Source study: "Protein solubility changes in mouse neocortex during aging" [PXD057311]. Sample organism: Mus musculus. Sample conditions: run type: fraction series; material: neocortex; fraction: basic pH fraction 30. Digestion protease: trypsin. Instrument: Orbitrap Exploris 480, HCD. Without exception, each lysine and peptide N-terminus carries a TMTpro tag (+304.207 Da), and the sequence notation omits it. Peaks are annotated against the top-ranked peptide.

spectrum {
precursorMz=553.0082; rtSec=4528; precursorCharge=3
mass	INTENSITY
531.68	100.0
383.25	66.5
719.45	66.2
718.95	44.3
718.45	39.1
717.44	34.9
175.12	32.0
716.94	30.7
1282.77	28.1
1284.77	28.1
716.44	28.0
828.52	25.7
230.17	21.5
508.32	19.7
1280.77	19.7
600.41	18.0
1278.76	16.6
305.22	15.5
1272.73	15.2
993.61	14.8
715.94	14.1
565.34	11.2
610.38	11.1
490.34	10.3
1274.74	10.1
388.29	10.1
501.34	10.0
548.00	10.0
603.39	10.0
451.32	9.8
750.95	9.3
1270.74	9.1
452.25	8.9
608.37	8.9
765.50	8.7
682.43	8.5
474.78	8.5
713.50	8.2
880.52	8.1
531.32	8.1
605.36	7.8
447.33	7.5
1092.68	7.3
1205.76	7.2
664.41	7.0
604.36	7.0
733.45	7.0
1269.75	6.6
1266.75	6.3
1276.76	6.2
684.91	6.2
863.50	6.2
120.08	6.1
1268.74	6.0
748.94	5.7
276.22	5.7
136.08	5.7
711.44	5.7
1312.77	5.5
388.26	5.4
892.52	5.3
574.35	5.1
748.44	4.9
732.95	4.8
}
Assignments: y1 +R = 175.12; y4 +ASK = 765.50; y4^2 = 383.25; y5 +D = 880.52; y6 +I = 993.61; y7 +V = 1092.68; y8 +L = 1205.76; y8^2 = 603.39; b1 +M[+15.9949] = 452.25; b2 +L = 565.34; b3 +V = 664.41; b5 +ID = 892.52; y5-NH3 = 863.50; b2-CH4SO = 501.34; b3-CH4SO = 600.41; b4-CH4SO = 713.50; b5-CH4SO = 828.52; b8-H2O^2 = 732.95; b8-NH3^2 = 733.45; parent-CH4SO^3 = 531.68; cleaved tag = 305.22
Leading candidate: M[+15.9949]LVIDASKR [99%]
Calculated mass: 1655.9890 Da
Precursor mass error: +8.3 ppm
Backbone bonds with an ion: 6 of 8
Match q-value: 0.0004
From protein: Mitogen-activated protein kinase 8 (Mapk8, Q91Y86)
Order not fixed by the main ion series: A6-K8